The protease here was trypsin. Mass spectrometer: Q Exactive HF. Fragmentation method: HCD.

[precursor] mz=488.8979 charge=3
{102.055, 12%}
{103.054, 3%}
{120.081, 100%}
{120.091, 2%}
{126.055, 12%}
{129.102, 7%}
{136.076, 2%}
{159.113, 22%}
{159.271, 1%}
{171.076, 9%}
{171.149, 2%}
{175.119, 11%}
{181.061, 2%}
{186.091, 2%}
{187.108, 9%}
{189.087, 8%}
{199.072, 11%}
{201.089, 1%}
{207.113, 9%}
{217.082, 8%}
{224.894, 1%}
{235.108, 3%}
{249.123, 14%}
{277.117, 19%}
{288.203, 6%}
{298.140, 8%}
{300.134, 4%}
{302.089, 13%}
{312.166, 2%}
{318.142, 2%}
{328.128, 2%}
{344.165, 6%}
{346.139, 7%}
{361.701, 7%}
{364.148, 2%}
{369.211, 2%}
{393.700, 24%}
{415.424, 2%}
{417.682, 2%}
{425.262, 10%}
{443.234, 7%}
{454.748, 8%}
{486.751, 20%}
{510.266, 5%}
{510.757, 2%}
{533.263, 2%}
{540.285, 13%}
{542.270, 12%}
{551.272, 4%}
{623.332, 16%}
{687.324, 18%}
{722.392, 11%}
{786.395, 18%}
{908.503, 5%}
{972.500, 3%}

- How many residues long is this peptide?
  12 residues long.

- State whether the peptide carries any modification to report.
  Yes, the following: oxidation on M8.

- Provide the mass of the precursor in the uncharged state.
  Take the m/z, subtract 1.00728, multiply what remains by 3, and you get 1463.672 Da.

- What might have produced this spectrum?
  ESFESVVM[+15.9949]DHLR
P(correct): 99%

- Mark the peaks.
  [(175.119, "y1+"), (288.203, "y2+"), (425.262, "y3+"), (540.285, "y4+"), (687.324, "y5+"), (344.165, "y5++"), (786.395, "y6+"), (393.700, "y6++"), (443.234, "y7++"), (972.500, "y8+"), (486.751, "y8++"), (551.272, "y9++"), (217.082, "b2+"), (364.148, "b3+"), (312.166, "y5-CH4SO++"), (722.392, "y6-CH4SO+"), (361.701, "y6-CH4SO++"), (454.748, "y8-CH4SO++"), (542.270, "y9-H2O++"), (199.072, "b2-H2O+"), (346.139, "b3-H2O+"), (102.055, "a1+"), (189.087, "a2+"), (159.113, "internal SV-CO"), (187.108, "internal SV"), (207.113, "internal SF-CO"), (235.108, "internal SF"), (249.123, "internal FE-CO"), (277.117, "internal FE"), (120.081, "F immonium")]

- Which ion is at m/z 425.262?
  The signal at m/z 425.262 is annotated y3+: the last 3 residues (HLR), charge 1+.

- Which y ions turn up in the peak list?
  y1, y2, y3, y4, y5, y6, y7, y8 and y9.

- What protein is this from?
  Geranylgeranyl transferase type-2 subunit beta 2 (RGTB2, Q9LHL5), residues 24 to 35; number of other genes with the same peptide: 3.

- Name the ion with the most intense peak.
  What appears at m/z 120.081 is F immonium, namely the immonium ion of phenylalanine.